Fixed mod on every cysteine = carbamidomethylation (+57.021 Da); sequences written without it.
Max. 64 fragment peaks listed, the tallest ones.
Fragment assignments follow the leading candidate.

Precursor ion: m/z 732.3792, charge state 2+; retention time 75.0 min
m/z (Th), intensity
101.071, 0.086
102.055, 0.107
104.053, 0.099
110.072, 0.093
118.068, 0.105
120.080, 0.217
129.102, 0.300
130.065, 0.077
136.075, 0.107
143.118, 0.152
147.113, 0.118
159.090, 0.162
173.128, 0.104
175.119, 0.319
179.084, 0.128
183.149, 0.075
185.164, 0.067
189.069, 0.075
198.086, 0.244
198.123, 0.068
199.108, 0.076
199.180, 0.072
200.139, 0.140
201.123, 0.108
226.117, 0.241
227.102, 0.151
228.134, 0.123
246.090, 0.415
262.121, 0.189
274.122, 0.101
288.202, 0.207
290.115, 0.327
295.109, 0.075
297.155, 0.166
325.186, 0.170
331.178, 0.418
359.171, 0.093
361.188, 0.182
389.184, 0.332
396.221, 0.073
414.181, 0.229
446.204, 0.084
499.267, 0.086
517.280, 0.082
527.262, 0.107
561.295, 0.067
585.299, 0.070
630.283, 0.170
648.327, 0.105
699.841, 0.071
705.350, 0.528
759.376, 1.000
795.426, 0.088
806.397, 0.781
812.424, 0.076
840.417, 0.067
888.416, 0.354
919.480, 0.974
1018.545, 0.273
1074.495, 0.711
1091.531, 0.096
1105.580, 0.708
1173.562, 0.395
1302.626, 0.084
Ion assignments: 175.119 = y(1), 288.202 = y(2), 561.295 = y(5), 648.327 = y(6), 705.350 = y(7), 806.397 = y(8), 919.480 = y(9), 1018.545 = y(10), 1105.580 = y(11), 189.069 = b(2), 246.090 = b(3), 359.171 = b(4), 446.204 = b(5), 527.262 = b(6)-18, 331.178 = a(4), 228.134 = internal GGI, 102.055 = imm E, 104.053 = imm M
Match: MGGISVLTGSSGEIR
Conf.: 0.99
Mass error: -0.8 ppm
Backbone bonds with an ion: 11 of 14
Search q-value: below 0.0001
Source protein: Peroxidase (AXG93_1420s1100, A0A176VWW2)
Species: Marchantia polymorpha
Measured neutral mass: 1462.744 Da

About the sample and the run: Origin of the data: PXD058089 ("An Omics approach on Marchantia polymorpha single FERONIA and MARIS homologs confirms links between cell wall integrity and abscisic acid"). The biological material was derived from Marchantia polymorpha. Experimental condition: run type: fraction series; material: thallus with rhizoids; pooled conditions: Tak-1, Tak-2, Mpfer-1, Mpmri-1; extract: strong cation exchange fractionation; fraction: SCX fraction 8. Digestion: trypsin. Spectra were recorded on Q Exactive Plus using HCD fragmentation.